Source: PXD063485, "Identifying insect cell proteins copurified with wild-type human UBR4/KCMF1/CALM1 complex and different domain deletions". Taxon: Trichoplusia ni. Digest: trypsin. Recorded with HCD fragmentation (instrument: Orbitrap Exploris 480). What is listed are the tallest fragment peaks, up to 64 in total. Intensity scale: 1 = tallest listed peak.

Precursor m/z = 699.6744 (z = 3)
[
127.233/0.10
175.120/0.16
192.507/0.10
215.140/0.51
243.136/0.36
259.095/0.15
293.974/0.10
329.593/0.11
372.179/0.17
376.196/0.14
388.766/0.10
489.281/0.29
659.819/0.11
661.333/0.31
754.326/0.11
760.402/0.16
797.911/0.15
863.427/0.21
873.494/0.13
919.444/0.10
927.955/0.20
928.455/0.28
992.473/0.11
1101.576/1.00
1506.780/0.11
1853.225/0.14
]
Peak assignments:
y1: 175.120
a2: 215.140
b2: 243.136
EE internal: 259.095
b3: 372.179
y3: 376.196
y4: 489.281
y6: 661.333
y7: 760.402
y14 2+: 797.911
y15 2+: 863.427
y16-NH3 2+: 919.444
y16 2+: 927.955
y16 2+ isotope: 928.455
y17 2+: 992.473
y10: 1101.576
ID: IEEMLENHPMLVGDISNR
Est. probability: 99%
Mods: none; Elemental formula: C88H145N25O30S2; Mass error: -0.8 ppm; Bonds covered: 10 of 17; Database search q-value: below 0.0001; Species: Trichoplusia ni; Residues the ladder does not order: L5-H8, P9-L11, G13-D14, S16-N17